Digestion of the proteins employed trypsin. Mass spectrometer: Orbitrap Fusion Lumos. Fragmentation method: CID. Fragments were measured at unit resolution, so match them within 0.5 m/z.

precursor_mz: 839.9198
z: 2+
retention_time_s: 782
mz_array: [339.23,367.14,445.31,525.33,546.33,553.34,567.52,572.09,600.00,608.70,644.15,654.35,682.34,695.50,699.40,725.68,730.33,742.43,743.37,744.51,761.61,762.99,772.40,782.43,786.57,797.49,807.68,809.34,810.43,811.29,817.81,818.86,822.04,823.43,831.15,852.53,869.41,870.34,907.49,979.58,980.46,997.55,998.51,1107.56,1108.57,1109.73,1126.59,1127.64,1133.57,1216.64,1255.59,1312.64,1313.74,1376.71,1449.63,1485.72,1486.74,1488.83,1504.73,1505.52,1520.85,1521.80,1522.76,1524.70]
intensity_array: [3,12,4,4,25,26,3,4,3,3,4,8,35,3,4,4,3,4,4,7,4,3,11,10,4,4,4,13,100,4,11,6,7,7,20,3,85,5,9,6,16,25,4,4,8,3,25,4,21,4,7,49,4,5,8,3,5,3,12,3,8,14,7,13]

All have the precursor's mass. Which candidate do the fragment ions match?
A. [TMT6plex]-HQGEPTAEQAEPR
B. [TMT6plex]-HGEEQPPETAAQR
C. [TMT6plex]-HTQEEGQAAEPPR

It's B: [TMT6plex]-HGEEQPPETAAQR. Matched b and y ions per candidate: 6 for A, 17 for B and 4 for C.

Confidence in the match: 99%
Interpreted peaks:
  445.31 y4
  546.33 y5
  772.40 y7
  869.41 y8
  997.55 y9
  1126.59 y10
  1255.59 y11
  1312.64 y12
  367.14 b1
  553.34 b3
  682.34 b4
  810.43 b5
  907.49 b6
  1133.57 b8
  1376.71 b11
  1504.73 b12
  852.53 y8-NH3
  979.58 y9-H2O
  980.46 y9-NH3
  1108.57 y10-H2O
  1216.64 b9-H2O
  1486.74 b12-H2O
  339.23 a1
  525.33 a3
  654.35 a4
  782.43 a5
  831.15 p-H2O++
  811.29 b5 M+1
  870.34 y8 M+1
  998.51 y9 M+1
  1109.73 y10-H2O M+1
  1127.64 y10 M+1
  1313.74 y12 M+1